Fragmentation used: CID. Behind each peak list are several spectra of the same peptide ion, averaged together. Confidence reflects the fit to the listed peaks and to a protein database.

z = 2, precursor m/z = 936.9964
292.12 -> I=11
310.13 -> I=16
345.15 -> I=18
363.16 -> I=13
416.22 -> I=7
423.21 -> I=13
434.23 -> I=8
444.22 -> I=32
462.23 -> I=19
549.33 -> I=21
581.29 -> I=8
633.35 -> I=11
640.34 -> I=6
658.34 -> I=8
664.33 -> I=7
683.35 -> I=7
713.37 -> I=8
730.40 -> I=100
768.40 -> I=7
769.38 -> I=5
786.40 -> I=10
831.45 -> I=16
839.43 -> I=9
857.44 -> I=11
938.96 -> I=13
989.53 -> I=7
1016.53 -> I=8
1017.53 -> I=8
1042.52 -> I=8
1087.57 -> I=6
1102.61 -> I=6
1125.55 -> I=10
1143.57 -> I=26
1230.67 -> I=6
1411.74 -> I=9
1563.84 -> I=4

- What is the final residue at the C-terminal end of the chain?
  Tyrosine, i.e. Y.

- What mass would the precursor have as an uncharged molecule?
  1871.978 Da, obtained as 2 × (m/z − 1.00728).

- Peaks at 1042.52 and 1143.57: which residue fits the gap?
  The gap equals 101.05 and corresponds to threonine (T), which has a residue mass of 101.05.

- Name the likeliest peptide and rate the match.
  FQSVPVQAGQTPPLLQY
Est. probability: 99%

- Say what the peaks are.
  y2-H2O: 292.12
y2: 310.13
b3-H2O: 345.15
b3: 363.16
y3: 423.21
a4: 434.23
b4-H2O: 444.22
b4: 462.23
internal PPLLQ: 549.33
internal PVQAGQ: 581.29
y5: 633.35
b6-H2O: 640.34
b6: 658.34
y6-NH3: 713.37
y6: 730.40
b7-H2O: 768.40
b7-NH3: 769.38
b7: 786.40
y7: 831.45
b8-H2O: 839.43
b8: 857.44
y9: 1016.53
y9 M+1: 1017.53
b10: 1042.52
y10: 1087.57
b11-H2O: 1125.55
b11: 1143.57
y13: 1411.74
b15: 1563.84

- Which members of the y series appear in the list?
  y2, y3, y5, y6, y7, y9, y10 and y13.

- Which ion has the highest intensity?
  m/z 730.40 is identified as y6, representing the last 6 residues (PPLLQY), charge 1+.

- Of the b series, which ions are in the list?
  b3, b4, b6, b7, b8, b10, b11 and b15.